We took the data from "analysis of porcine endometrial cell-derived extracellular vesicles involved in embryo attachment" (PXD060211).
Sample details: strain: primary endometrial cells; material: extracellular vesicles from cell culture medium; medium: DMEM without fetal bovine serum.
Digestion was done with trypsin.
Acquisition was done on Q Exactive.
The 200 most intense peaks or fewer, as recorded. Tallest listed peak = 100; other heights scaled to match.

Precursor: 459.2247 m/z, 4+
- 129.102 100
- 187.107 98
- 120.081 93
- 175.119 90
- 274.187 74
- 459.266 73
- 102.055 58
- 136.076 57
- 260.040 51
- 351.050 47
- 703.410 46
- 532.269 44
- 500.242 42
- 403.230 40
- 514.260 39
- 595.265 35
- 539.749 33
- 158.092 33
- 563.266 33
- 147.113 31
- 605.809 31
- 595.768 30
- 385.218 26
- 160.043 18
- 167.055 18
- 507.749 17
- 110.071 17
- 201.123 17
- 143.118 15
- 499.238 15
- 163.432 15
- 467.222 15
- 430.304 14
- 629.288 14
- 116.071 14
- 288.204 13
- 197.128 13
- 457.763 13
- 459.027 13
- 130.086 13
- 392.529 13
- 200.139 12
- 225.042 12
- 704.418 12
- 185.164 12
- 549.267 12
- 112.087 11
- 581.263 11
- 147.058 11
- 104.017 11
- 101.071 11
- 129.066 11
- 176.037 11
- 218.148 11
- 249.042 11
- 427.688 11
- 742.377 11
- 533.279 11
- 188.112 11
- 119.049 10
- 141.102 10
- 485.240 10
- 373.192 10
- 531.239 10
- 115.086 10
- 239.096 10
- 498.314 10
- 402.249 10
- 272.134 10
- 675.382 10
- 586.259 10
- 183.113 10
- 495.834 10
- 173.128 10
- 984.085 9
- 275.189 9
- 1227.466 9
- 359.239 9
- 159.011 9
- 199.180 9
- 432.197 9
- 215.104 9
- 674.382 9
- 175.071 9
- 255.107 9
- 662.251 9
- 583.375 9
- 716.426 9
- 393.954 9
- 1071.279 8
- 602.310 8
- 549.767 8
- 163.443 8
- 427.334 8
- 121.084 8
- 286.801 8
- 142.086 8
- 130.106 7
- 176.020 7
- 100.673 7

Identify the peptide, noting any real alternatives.
DRLDEM(ox)REQLEEVR
Conf.: 0.99

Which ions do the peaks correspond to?
y1 at 175.119; y2 at 274.187; y3 at 403.230; y4 at 532.269; b2 at 272.134; b3 at 385.218; b4 at 500.242; b5 at 629.288; b8^2+ at 531.239; b9^2+ at 595.265; y1-NH3 at 158.092; y4-H2O at 514.260; b2-NH3 at 255.107; b9-H2O^2+ at 586.259; imm(Q) at 101.071; imm(E) at 102.055; imm(R-NH3) at 112.087; y2 iso1 at 275.189; b9^2+ iso1 at 595.768

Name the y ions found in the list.
y1, y2, y3 and y4.

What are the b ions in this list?
b2, b3, b4, b5, b8 and b9.